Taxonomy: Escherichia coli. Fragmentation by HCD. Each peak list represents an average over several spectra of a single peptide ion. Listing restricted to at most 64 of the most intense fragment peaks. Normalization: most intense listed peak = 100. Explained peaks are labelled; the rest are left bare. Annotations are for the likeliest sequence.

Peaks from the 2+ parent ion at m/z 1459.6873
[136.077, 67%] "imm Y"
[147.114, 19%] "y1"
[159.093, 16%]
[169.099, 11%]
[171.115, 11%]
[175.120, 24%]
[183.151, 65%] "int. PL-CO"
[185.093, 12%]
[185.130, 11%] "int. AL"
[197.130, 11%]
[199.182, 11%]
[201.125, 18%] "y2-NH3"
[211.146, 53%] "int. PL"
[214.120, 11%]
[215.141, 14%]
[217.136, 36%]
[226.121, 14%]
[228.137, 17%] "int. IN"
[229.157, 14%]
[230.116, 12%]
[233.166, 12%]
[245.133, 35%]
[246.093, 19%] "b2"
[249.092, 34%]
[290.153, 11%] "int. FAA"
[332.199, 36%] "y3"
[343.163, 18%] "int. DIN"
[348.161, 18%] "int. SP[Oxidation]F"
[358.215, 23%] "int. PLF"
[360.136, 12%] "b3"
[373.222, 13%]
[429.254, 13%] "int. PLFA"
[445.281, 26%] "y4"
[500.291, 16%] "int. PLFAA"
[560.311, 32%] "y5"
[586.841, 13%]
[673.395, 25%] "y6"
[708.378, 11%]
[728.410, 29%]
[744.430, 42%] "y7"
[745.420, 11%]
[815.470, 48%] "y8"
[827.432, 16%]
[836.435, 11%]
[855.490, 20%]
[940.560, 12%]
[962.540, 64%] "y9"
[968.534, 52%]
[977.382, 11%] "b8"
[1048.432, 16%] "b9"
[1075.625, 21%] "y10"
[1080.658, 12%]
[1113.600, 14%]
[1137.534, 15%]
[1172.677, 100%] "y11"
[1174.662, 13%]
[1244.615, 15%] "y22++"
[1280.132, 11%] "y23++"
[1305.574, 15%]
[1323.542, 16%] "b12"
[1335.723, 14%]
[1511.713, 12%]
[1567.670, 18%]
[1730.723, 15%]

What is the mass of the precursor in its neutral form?
It is 2917.360 Da, since (m/z − 1.00728) × 2 gives that value.

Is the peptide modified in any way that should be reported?
Yes, the peptide carries oxidation on P13.

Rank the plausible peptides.
MNNAFMMHASTSP[Oxidation]FYPLFAALDINAK
Posterior probability: 90%
Alternatives: MNNAFMMHASTSPFYP[Oxidation]LFAALDINAK (5%)
The site of the modification is ambiguous.

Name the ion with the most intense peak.
The peak at m/z 1172.677 comes from y11, that is, the last 11 residues (PLFAALDINAK), charge 1+.